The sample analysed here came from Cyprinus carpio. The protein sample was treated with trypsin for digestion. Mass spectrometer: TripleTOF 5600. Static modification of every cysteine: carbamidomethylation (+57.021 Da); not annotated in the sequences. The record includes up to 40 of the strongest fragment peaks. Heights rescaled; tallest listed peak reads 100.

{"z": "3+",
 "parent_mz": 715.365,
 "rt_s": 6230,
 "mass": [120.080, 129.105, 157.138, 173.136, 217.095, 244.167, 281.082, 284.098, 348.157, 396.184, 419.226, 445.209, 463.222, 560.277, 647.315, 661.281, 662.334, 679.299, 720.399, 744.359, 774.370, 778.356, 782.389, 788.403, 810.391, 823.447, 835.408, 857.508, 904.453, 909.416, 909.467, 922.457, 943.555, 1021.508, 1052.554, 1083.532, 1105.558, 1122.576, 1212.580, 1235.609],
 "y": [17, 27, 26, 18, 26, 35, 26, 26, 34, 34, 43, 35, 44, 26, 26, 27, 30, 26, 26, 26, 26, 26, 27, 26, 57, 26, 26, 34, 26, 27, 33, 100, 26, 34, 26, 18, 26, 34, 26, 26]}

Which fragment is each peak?
922.457 y8
463.222 b4
244.167 y2
445.209 b4-H2O
1122.576 y10
348.157 int PSY
560.277 b5
647.315 b6
720.399 y6
904.453 y8-H2O
1105.558 b10-H2O
120.080 imm(F)

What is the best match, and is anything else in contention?
ISFDPSYVLTVSDFSELPK 99%

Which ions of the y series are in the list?
y2, y6, y8 and y10.

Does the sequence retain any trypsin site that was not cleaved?
It has none.